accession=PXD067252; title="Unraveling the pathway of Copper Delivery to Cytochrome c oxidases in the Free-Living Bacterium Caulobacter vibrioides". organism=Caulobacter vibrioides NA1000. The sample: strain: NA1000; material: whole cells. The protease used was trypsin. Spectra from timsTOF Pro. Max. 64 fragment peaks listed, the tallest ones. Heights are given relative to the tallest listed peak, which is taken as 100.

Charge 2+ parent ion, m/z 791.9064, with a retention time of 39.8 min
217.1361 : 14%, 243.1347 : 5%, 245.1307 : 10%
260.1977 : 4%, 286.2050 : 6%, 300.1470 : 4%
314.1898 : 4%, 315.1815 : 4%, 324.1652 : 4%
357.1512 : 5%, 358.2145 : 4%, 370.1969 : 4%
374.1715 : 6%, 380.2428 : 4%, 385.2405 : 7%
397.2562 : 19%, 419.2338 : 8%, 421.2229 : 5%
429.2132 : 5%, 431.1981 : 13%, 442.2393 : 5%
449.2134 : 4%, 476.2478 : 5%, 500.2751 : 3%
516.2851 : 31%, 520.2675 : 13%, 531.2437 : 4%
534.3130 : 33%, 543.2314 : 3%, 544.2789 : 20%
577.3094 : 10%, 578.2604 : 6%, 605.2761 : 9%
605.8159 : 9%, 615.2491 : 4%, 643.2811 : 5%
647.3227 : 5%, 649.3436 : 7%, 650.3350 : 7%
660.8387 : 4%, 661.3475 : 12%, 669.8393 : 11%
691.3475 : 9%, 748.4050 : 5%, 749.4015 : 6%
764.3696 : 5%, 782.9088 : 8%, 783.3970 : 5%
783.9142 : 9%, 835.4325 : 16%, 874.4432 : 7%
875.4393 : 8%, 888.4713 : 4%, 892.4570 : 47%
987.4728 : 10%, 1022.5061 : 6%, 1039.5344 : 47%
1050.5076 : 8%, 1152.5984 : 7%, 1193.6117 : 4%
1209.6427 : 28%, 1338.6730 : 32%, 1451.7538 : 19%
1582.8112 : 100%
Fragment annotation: a2+ = 217.1361; internal IE = 243.1347; b2+ = 245.1307; y2+ = 260.1977; b3+ = 374.1715; y3+ = 397.2562; b4+ = 431.1981; a5+ = 516.2851; y9++ = 520.2675; y4+ = 534.3130; b5+ = 544.2789; y5+ = 649.3436; y12-H2O++ = 660.8387; y12++ = 669.8393; b6+ = 691.3475; y6+ = 748.4050; prec-H2O++ = 782.9088; prec-NH3++ = 783.3970; y7+ = 835.4325; y8-H2O+ = 874.4432; y8-NH3+ = 875.4393; y8+ = 892.4570; y9-NH3+ = 1022.5061; y9+ = 1039.5344; y10+ = 1152.5984; y11+ = 1209.6427; y12+ = 1338.6730; y13+ = 1451.7538
Likeliest peptide: MIEGLFGSVDHHLK 99%
Modifications: none
Intensity explained: 60%
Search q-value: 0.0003
Measured neutral mass: 1581.798 Da